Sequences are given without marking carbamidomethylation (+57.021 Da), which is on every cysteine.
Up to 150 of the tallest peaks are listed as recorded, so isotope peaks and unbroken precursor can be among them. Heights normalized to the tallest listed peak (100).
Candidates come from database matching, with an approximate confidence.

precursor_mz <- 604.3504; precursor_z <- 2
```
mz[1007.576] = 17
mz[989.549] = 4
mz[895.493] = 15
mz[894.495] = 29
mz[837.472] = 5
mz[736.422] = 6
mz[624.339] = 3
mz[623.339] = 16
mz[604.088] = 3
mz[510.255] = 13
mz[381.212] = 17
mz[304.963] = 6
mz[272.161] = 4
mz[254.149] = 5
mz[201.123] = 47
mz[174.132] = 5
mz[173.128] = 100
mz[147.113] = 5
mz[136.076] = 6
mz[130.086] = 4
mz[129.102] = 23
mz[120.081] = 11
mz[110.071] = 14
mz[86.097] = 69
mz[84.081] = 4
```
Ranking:
1) SLLGTIIESFK - 99%
Modified residues: none; Elemental formula: C56H94N12O17; Precursor mass error: +0.2 ppm; Explained intensity: 92%; Bonds covered: 8 of 10; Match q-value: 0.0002; Species: Dreissena polymorpha
Fragment assignments: 147.113 (y1), 381.212 (y3), 510.255 (y4), 623.339 (y5), 736.422 (y6), 837.472 (y7), 894.495 (y8), 1007.576 (y9), 201.123 (b2), 129.102 (y1-H2O), 130.086 (y1-NH3), 173.128 (a2), 254.149 (int LGT-H2O), 272.161 (int LGT), 84.081 (K-NH3 immonium), 86.097 (L/I immonium), 120.081 (F immonium), 174.132 (a2 isotope), 624.339 (y5 isotope), 895.493 (y8 isotope)

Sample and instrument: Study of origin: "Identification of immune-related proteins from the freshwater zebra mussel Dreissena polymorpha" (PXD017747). The origin of the sample is Dreissena polymorpha. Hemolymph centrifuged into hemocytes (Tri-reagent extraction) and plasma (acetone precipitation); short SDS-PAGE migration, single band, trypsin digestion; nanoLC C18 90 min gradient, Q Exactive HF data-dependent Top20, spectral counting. Digestion was done with trypsin. The measurements were made on Q Exactive HF.